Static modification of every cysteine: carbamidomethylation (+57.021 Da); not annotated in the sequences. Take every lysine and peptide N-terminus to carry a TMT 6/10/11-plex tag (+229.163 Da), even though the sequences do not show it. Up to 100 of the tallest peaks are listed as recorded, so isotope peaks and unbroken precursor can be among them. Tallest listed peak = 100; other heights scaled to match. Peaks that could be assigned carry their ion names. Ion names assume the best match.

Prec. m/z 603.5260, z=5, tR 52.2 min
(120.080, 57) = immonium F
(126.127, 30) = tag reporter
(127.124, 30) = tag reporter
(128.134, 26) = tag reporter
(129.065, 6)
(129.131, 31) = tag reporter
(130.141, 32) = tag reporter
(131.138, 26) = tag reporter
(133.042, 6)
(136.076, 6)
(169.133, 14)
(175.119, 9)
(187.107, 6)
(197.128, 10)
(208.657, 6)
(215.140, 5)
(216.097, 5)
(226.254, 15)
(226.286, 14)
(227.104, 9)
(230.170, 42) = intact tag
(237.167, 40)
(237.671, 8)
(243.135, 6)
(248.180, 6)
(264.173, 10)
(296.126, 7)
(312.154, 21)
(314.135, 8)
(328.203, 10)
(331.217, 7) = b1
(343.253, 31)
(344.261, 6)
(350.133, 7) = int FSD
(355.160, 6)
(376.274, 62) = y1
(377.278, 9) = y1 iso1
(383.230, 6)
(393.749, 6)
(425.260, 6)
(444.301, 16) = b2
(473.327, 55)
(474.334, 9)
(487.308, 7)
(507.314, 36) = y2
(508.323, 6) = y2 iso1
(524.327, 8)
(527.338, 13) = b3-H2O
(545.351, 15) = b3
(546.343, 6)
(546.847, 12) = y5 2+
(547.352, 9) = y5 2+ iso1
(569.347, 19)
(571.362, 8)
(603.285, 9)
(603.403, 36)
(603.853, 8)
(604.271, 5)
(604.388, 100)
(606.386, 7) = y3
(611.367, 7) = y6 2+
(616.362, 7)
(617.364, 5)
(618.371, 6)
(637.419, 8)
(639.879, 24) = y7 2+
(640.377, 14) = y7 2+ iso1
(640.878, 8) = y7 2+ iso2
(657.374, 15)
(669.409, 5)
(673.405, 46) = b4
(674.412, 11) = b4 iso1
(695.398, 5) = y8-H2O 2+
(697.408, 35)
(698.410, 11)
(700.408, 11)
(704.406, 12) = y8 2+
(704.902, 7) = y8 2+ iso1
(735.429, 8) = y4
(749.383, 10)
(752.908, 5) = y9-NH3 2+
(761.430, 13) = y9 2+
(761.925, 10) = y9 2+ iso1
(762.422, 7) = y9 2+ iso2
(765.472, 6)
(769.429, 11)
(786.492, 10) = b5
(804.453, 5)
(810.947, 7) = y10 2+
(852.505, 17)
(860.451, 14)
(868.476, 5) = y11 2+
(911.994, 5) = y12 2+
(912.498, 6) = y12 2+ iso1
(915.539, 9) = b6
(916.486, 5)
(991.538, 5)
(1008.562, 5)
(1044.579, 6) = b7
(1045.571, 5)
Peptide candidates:
1. TITQIEEFSDVNEGEKEVMK, 99%
Matched intensity: 49%; Bonds covered: 19 of 19; Protein: Polycomb protein SUZ12 (SUZ12, Q15022); Residues: 596-615; Protein's organism: Homo sapiens; Precursor neutral mass: 3012.594 Da; Residues whose order the peaks leave open: none

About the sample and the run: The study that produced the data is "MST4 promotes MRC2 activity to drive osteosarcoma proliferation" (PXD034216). Organism: Homo sapiens. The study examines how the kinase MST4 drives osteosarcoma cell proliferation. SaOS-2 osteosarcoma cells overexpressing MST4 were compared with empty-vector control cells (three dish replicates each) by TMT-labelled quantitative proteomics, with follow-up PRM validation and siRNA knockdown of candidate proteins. Experimental condition: strain: SaOS-2; material: osteosarcoma cells; tmt mix: MST4 overexpression and empty vector control, three replicates each. Digested with trypsin. The mass spectrometer used was Orbitrap Fusion, with HCD as the fragmentation method.